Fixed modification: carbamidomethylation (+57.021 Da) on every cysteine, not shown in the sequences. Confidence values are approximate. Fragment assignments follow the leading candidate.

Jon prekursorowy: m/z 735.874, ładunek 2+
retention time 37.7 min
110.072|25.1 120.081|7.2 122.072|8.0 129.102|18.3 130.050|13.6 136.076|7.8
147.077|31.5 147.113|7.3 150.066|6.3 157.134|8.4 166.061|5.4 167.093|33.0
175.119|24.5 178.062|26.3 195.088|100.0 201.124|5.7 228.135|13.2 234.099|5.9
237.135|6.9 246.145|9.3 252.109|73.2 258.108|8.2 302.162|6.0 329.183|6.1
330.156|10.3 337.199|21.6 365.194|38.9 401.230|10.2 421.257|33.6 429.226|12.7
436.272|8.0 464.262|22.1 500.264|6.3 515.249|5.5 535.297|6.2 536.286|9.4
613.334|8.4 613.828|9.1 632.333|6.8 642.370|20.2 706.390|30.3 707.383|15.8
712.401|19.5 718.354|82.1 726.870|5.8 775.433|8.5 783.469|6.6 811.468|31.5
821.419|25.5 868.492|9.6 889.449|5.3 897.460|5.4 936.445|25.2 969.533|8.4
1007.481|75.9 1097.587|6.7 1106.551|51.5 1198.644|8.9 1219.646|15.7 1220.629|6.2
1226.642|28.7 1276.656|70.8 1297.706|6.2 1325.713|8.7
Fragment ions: 175.119 y1 +R; 421.257 y3 +FV; 536.286 y4 +D; 706.390 y6 +AV; 821.419 y7 +D; 936.445 y8 +D; 1007.481 y9 +A; 1106.551 y10 +V; 1219.646 y11 +L; 1276.656 y12 +G; 195.088 b2 +GH; 252.109 b3 +G; 365.194 b4 +L; 464.262 b5 +V; 535.297 b6 +A; 234.099 b3-H2O; 167.093 a2; 337.199 a4; 726.870 parent-H2O^2; 110.072 immonium H; 120.081 immonium F
Peptide call: GHGLVADDAVDFVR
P(correct): 0.99
PTMs: none
Chemical formula: C64H99N19O21
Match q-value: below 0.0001
Observed mass: 1469.733 Da
Order not shown by the fragments: G1-H2, A9-V10, F12-V13

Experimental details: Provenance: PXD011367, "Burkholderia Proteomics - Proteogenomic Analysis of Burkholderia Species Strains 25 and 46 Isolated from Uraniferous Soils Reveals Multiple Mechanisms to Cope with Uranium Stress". The biological source of the sample is Burkholderia sp. H5.7(2011). Experimental condition: strain: SRS-46; genome: SAMN08567954; material: cells; treatment: uranyl nitrate; dose: 1000 µM uranium; time: 1 day; medium: 4 M medium with 0.04% yeast extract. The proteins underwent trypsin digestion. MS used: Q Exactive.